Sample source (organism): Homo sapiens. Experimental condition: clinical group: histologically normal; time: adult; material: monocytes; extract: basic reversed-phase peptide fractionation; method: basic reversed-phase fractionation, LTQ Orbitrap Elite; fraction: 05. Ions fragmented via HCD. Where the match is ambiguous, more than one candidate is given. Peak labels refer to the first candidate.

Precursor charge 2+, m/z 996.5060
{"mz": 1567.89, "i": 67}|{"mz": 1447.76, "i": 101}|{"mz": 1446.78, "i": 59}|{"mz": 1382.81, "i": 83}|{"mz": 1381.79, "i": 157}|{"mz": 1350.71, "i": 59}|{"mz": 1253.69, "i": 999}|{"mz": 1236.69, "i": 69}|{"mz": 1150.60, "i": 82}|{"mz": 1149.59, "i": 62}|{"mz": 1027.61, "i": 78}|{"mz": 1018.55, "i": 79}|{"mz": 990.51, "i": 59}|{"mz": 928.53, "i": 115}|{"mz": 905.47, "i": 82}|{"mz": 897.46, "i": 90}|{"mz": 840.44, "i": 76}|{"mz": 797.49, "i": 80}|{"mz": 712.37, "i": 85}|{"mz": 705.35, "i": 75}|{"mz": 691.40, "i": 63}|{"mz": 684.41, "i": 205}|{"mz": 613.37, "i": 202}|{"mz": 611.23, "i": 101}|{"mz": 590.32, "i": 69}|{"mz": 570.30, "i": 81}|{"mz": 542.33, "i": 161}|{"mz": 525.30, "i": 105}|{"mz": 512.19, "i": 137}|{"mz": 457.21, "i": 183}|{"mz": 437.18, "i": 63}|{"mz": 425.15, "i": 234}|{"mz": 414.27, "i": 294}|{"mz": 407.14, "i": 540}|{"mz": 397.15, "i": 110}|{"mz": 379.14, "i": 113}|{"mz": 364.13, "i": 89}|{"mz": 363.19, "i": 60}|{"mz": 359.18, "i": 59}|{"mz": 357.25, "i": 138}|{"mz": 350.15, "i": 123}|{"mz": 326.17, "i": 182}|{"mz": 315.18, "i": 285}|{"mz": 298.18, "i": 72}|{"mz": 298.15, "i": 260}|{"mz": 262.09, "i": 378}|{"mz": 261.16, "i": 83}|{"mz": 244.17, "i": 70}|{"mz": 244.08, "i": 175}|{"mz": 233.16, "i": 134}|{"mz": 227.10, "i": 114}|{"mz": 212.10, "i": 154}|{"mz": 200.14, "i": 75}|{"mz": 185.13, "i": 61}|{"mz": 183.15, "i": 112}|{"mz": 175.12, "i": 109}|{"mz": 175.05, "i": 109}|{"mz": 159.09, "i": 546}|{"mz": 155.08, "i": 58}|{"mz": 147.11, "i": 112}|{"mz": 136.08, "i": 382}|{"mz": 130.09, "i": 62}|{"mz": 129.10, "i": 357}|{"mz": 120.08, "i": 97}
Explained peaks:
* 1253.69 = y12
* 159.09 = imm. W
* 407.14 = b3-18
* 136.08 = imm. Y
* 262.09 = b2
* 129.10 = y1-18
* 414.27 = y4
* 315.18 = WK internal
* 425.15 = b3
* 684.41 = y7
* 613.37 = y6
* 457.21 = PEVM internal
* 326.17 = PEV internal
* 244.08 = b2-18
* 542.33 = y5
* 1381.79 = y13
* 357.25 = y3
* 350.15 = YW internal
* 928.53 = y9
* 227.10 = PE internal
* 147.11 = y1
* 397.15 = a3
* 175.05 = b1
* 525.30 = y5-17
* 611.23 = b4
* 570.30 = PEVMI internal
* 797.49 = y8
* 437.18 = SYW internal
* 691.40 = y13^2
* 130.09 = y1-17
* 185.13 = IA internal
* 155.08 = GP internal
Assignment: [Carbamyl]-MSYWKPEVMIAAQGPLK [secure]
Modified residues: carbamylation on the N-terminus
Mass error: -1.7 ppm
Intensity explained: 70%
Cleavages seen: 13 of 16
Protein's organism: Homo sapiens
Precursor neutral mass: 1990.997 Da
Order taken from the database: P6-V8, P15-L16